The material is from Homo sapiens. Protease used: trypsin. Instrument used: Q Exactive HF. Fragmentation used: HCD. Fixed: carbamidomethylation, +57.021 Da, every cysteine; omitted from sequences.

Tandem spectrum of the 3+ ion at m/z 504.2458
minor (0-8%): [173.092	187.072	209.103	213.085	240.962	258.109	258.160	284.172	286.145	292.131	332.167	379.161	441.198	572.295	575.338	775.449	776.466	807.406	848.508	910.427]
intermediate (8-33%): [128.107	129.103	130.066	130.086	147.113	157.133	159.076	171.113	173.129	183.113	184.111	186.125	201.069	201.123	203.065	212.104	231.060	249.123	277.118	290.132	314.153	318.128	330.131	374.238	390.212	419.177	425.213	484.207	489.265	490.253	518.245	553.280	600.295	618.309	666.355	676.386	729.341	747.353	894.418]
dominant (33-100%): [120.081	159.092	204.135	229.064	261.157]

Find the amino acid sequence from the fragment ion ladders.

From precursor m/z 504.2458 and charge 3+, the neutral mass comes to 1509.716 Da.

The y-ion series, read from the C-terminus, with a start of 19.018 (water plus a proton):
y1 147.113: +128.095 = K
y2 204.135: +57.022 = G
y3 261.157: +57.022 = G
y4 374.238: +113.081 = L/I
y5 489.265: +115.027 = D
y6 618.309: +129.044 = E
y7 747.353: +129.044 = E
y8 894.418: +147.065 = F
What is left from the last y ion to MH+: 616.30 = a gap (residues unknown)

b ions, from the N-terminus, starting at a proton (1.007):
b2 201.123: +200.116 = a gap that fits L/I + S, or T + V (order open)
b3 332.167: +131.044 = M
b4 518.245: +186.078 = W

From b 518.245, y 894.418 and the neutral mass: 99.07 = V

These steps get as far as [gap 200.116]MWVFEEDLGGK, leaving the gaps open. Each L may be isoleucine.

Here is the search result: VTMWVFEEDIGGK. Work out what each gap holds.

- VT: calculated 200.116, observed 200.116
Peptide mass: 1509.717 Da (calculated).

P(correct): 0.99
Marked peaks:
| m/z | ion |
|---|---|
| 120.081 | imm. F |
| 129.103 | y1-H2O |
| 130.086 | y1-NH3 |
| 147.113 | y1 |
| 159.092 | imm. W |
| 171.113 | internal-IG |
| 173.129 | a2 |
| 183.113 | b2-H2O |
| 186.125 | y2-H2O |
| 201.123 | b2 |
| 204.135 | y2 |
| 249.123 | internal-FE-CO |
| 261.157 | y3 |
| 277.118 | internal-FE |
| 290.132 | internal-MW-CO |
| 314.153 | b3-H2O |
| 318.128 | internal-MW |
| 332.167 | b3 |
| 374.238 | y4 |
| 419.177 | internal-TMW |
| 489.265 | y5 |
| 490.253 | a4 |
| 518.245 | b4 |
| 600.295 | y6-H2O |
| 618.309 | y6 |
| 729.341 | y7-H2O |
| 747.353 | y7 |
| 894.418 | y8 |